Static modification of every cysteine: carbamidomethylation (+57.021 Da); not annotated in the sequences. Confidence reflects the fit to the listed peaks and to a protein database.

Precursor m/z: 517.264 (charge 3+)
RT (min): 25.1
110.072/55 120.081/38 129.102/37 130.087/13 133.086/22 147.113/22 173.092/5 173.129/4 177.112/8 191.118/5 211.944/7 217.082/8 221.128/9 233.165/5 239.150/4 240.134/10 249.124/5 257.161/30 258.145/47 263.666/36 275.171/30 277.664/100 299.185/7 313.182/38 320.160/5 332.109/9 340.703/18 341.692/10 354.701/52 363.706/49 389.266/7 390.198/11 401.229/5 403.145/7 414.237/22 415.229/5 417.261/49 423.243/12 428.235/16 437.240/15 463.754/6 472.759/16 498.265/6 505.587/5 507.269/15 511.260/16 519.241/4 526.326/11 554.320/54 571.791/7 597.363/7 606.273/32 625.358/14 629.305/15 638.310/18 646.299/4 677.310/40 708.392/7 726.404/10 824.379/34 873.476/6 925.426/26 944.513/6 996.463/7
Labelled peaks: y1 +K = 147.11, y2 +Q = 275.17, y3 +D = 390.20, y4 +E = 519.24, y5 +S = 606.27, y6 +A = 677.31, y7 +F = 824.38, y8 +T = 925.43, y9 +A = 996.46, b3 +RLF = 417.26, b4 +H = 554.32, b4^2+ = 277.66, b5 +A = 625.36, b5^2+ = 313.18, b6 +T = 726.40, b6^2+ = 363.71, b7 +F = 873.48, b7^2+ = 437.24, b8 +A = 944.51, b8^2+ = 472.76, b11^2+ +SED = 638.31, y1-H2O = 129.10, y1-NH3 = 130.09, y2-H2O = 257.16, y2-NH3 = 258.15, b6-H2O = 708.39, b6-H2O^2+ = 354.70, b7-H2O^2+ = 428.24, b8-H2O^2+ = 463.75, b9-H2O^2+ = 507.27, b10-H2O^2+ = 571.79, b11-H2O^2+ = 629.31, a3 = 389.27, a4 = 526.33, a5 = 597.36, precursor-H2O^3+ = 511.26, internal AT = 173.09, internal SE = 217.08, internal TF-CO = 221.13, internal TF = 249.12, internal ATF = 320.16, internal SED = 332.11, internal ASED = 403.15, Imm-H = 110.07, Imm-F = 120.08
Best hit: RLFHATFASEDQK
Estimated confidence: 99%
Chemical formula: C69H104N20O21
Explained intensity: 84%
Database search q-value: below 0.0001
Protein: enoyl-CoA hydratase (H16_A3307, Q0K6J5)
Protein's organism: Cupriavidus necator
Precursor neutral mass: 1548.770 Da

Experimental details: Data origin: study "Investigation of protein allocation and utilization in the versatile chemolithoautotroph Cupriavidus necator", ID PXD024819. The sample material stems from Cupriavidus necator H16. Recorded for this sample: strain: H16 (DSM 428); genome: GCA_000009285.2; material: whole cells; setting: chemostat steady state; medium: minimal medium, ammonium limitation (fructose carbon source); dilution rate: 0.25 per hour. The peptides come from proteins digested with trypsin. MS instrument: Q Exactive HF | fragmentation: HCD.